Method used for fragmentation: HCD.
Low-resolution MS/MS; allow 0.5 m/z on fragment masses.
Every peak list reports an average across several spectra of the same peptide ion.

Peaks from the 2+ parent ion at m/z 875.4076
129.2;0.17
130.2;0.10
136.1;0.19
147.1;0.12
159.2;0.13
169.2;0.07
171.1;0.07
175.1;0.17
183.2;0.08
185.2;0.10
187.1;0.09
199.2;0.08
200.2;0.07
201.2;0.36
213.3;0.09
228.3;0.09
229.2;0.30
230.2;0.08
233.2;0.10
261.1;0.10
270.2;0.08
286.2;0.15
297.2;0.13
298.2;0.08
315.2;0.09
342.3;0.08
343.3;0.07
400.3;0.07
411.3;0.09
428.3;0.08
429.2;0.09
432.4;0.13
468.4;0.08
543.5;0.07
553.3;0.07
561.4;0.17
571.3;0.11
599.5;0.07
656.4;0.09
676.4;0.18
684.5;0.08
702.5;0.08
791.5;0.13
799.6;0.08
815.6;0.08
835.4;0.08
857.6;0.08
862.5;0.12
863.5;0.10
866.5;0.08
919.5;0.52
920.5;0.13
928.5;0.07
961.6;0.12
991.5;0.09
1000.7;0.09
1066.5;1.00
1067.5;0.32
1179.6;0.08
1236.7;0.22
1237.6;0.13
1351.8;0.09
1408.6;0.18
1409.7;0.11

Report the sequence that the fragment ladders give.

The precursor ion (m/z 875.4076, charge 2+) has a neutral mass of 1748.801 Da.

y series, C-terminal end first, starting from the mass of water plus a proton (19.018):
y1 175.1: +156.1 = R
y3 432.4: +257.3 = possibly A + W, or E + K/Q, or R + T (order not shown)
y4 561.4: +129.0 = E
y5 676.4: +115.0 = D
y6 791.5: +115.1 = D
y7 862.5: +71.0 = A
y8 919.5: +57.0 = G
y9 1066.5: +147.0 = F
y10 1179.6: +113.1 = L/I
y11 1236.7: +57.1 = G
y12 1351.8: +115.1 = D
y13 1408.6: +56.8 = G
The gap from the last y ion to the whole peptide (MH+) is 341.2, which corresponds to unidentified residues

Here is the b series, read from the N-terminus and starting from a proton (1.007):
b2 229.2: +228.2 = possibly D + L/I, or E + V, or M + P, or N + N (order not shown)
b3 342.3: +113.1 = L/I
b ion 571.3: +229.0 = possibly D + N, or K/Q + T (order not shown)
b ion 684.5: +113.2 = L/I

Putting the steps together: (228.2 Da)LGDGLFGADDE(257.3 Da)R. This is not a full sequence. I and L are not distinguished.

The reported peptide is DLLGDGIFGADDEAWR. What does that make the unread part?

Gap 228.2 -> DL (228.111)
Gap 257.3 -> AW (257.116)
Its calculated mass is 1748.801 Da, and the precursor gives 1748.801.

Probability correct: 0.99
Peak annotations: {"y9+": 1066.5, "y8+": 919.5, "a2+": 201.2, "y9+ iso1": 1067.5, "b2+": 229.2, "y11+": 1236.7, "y13+": 1408.6, "y5+": 676.4, "y1+": 175.1, "y4+": 561.4, "W immonium": 159.2, "y6+": 791.5, "y8+ iso1": 920.5, "y11+ iso1": 1237.6, "y3+": 432.4, "y7+": 862.5, "b6+": 571.3, "y13+ iso1": 1409.7, "y12+": 1351.8, "a7+": 656.4, "b7+": 684.5, "b3+": 342.3, "y10+": 1179.6, "precursor-H2O++": 866.5, "b6-H2O+": 553.3}